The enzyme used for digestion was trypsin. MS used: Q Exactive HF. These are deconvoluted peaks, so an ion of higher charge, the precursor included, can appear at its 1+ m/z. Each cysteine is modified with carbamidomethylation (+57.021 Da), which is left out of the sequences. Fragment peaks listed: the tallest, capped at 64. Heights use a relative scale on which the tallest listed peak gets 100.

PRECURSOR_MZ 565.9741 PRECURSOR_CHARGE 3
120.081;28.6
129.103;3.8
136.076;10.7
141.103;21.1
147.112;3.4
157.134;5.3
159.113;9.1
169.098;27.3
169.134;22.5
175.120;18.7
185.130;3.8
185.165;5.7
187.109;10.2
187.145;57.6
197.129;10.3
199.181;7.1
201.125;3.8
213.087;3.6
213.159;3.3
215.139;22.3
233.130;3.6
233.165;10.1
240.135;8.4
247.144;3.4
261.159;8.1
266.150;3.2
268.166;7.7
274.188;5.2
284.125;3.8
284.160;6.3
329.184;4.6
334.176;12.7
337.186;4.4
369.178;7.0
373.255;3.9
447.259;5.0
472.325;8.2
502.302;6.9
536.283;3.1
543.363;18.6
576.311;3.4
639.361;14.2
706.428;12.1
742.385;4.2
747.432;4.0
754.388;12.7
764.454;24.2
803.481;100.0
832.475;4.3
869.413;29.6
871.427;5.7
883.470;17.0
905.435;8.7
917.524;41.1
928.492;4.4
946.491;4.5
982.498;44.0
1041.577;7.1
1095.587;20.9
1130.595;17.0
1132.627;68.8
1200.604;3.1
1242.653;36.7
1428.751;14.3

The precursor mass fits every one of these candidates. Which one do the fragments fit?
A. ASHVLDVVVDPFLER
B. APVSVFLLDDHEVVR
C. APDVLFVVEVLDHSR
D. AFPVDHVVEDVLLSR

Candidate B.

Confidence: confident
Matched peaks: y8 = 982.498, y10 = 1242.653, y7 = 869.413, immonium F = 120.081, b2 = 169.098, a2 = 141.103, y9 = 1095.587, y1 = 175.120, y12 = 1428.751, y5 = 639.361, internal SVF = 334.176, y6 = 754.388, b3 = 268.166, y4 = 502.302, internal PVS = 284.160, y2 = 274.188, internal SVFL = 447.259, b4-18 = 337.186, y3 = 373.255, internal PVS-18 = 266.150